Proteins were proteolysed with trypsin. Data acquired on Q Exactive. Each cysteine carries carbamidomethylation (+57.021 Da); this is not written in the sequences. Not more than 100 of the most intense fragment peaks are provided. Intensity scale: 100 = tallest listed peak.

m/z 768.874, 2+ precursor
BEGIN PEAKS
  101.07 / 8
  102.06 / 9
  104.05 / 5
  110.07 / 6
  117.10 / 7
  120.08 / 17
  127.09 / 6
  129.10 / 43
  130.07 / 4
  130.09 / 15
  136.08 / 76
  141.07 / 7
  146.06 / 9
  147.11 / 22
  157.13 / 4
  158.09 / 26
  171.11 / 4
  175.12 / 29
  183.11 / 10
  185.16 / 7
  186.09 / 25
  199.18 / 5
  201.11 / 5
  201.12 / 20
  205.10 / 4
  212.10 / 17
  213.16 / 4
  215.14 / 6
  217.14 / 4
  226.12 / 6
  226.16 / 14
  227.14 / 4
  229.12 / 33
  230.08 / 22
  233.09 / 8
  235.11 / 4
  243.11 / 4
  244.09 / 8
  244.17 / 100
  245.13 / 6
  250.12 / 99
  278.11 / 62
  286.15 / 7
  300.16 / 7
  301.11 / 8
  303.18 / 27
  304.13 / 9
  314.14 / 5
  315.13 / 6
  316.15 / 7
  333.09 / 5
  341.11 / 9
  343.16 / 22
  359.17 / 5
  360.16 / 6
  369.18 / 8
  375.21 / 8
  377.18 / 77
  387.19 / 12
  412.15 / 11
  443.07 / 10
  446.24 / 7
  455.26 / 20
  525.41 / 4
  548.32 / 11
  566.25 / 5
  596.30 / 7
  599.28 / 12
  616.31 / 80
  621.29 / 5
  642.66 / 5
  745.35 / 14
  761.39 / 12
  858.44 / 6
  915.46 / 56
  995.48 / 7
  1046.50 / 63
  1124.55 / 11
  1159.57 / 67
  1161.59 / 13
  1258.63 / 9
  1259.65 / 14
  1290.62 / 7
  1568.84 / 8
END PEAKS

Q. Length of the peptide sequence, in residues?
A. The peptide is 15 residues long.

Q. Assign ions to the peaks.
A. {"147.11": "y_1 +K", "244.17": "y_2 +P", "375.21": "y_3 +M", "446.24": "y_4 +A", "761.39": "y_7 +SLD", "229.12": "b_2 +ID", "343.16": "b_3 +N", "129.10": "y_1-18", "130.09": "y_1-17", "226.16": "y_2-18", "227.14": "y_2-17", "1290.62": "y_13-18", "201.12": "a_2", "104.05": "Imm-M", "120.08": "Imm-F"}

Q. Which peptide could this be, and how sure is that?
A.
- IDNAGASFSLDAMPK (99%)

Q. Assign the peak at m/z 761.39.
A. The peak at m/z 761.39 comes from y_7, that is, the last 7 residues (SLDAMPK), charge 1+.

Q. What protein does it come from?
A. Beta-galactosidase (FUT82_03080, A0AAE6M6U5, Treponema phagedenis), residues 643 to 657; the same sequence is also encoded elsewhere (other genes: 1).

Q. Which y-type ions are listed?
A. y1, y2, y3, y4 and y7.

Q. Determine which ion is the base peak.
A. m/z 244.17 is identified as y_2, representing the last 2 residues (PK), charge 1+.